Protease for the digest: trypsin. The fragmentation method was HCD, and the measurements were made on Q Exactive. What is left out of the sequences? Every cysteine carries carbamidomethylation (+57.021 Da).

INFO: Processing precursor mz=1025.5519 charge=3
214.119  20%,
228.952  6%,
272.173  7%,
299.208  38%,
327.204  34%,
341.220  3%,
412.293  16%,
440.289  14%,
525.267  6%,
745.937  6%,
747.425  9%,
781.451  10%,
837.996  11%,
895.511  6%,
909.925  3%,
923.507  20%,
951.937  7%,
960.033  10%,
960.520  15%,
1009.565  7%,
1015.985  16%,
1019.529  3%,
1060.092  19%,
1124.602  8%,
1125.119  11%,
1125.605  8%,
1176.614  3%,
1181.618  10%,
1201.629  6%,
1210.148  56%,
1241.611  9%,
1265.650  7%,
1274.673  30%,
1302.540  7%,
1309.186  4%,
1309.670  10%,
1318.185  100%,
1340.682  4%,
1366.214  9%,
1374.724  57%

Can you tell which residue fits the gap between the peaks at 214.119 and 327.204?
Observed 113.085, residue mass 113.084, matched to leucine or isoleucine (L/I).

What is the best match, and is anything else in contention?
  GVGIISEGNETVEDIAARLNIPVNQVNPR: confident, 99%

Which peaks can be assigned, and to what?
272.173 y2, 923.507 y8, 745.937 y13^2+, 781.451 y14^2+, 837.996 y15^2+, 895.511 y16^2+, 960.033 y17^2+, 1009.565 y18^2+, 1060.092 y19^2+, 1124.602 y20^2+, 1181.618 y21^2+, 1210.148 y22^2+, 1274.673 y23^2+, 1318.185 y24^2+, 1374.724 y25^2+, 214.119 b3, 327.204 b4, 440.289 b5, 1201.629 y22-NH3^2+, 1265.650 y23-H2O^2+, 1309.186 y24-H2O^2+, 1309.670 y24-NH3^2+, 1366.214 y25-NH3^2+, 299.208 a4, 412.293 a5, 341.220 internal-LNI

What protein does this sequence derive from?
Sodium/potassium-transporting ATPase subunit alpha-1 (Atp1a1, Q8VDN2), residues 630 to 658.

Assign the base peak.
What appears at m/z 1318.185 is y24^2+, namely the last 24 residues (SEGNETVEDIAARLNIPVNQVNPR), charge 2+.

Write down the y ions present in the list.
y2, y8, y13, y14, y15, y16, y17, y18, y19, y20, y21, y22, y23, y24 and y25.